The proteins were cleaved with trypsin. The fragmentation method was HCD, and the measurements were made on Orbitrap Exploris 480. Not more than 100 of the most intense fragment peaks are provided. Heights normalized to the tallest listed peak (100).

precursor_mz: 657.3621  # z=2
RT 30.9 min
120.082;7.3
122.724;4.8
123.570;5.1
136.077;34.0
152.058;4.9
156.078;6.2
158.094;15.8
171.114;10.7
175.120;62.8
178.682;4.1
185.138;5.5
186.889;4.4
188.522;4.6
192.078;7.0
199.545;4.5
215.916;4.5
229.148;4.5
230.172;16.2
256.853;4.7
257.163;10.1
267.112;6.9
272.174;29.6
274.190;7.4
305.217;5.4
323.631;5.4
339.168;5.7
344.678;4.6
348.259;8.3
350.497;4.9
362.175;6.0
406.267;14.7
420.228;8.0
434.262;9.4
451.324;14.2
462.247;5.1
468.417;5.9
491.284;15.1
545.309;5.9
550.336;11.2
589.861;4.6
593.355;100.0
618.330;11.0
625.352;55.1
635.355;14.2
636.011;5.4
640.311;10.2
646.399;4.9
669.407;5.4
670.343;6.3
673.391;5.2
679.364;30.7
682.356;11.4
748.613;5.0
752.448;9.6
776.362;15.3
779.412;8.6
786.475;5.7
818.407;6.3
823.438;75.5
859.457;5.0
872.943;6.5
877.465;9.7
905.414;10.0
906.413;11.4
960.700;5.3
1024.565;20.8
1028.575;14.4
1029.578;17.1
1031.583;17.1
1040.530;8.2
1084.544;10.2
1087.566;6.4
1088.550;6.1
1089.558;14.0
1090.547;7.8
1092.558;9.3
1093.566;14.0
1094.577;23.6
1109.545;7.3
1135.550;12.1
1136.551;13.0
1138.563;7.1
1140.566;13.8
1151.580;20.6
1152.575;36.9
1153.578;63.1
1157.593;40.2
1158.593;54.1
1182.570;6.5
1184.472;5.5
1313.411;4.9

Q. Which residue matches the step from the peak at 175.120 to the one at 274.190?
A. A difference of 99.070 is observed; it matches valine (V), residue mass 99.068.

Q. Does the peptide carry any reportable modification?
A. Yes (a TMTpro tag on the N-terminus).

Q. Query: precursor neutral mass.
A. 1312.710 Da, i.e. (m/z − 1.00728) × 2.

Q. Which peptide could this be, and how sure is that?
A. {"[+304.2071]-ADTSPTYVR": "very high"}

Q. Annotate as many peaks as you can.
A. {"y1": 175.120, "y2": 274.190, "y5": 635.355, "y7": 823.438, "b2": 491.284, "b4": 679.364, "b6": 877.465, "b7": 1040.530, "y1-NH3": 158.094, "y2-NH3": 257.163, "y3-NH3": 420.228, "y5-NH3": 618.330, "b6-H2O": 859.457, "a1": 348.259, "internal PTY": 362.175, "imm(Y)": 136.077, "intact tag": 305.217}

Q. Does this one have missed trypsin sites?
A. No site was missed.

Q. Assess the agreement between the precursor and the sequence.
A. The error is +11.3 ppm relative to the theoretical m/z of 657.3547.

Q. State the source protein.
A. Zinc finger protein 219 (Znf219, Q6IQX8), residues 685 to 693 (not unique: other genes encoding it, 1).

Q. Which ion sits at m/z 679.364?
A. The peak at m/z 679.364 is the ion b4, which here means the first 4 residues (ADTS), charge 1+.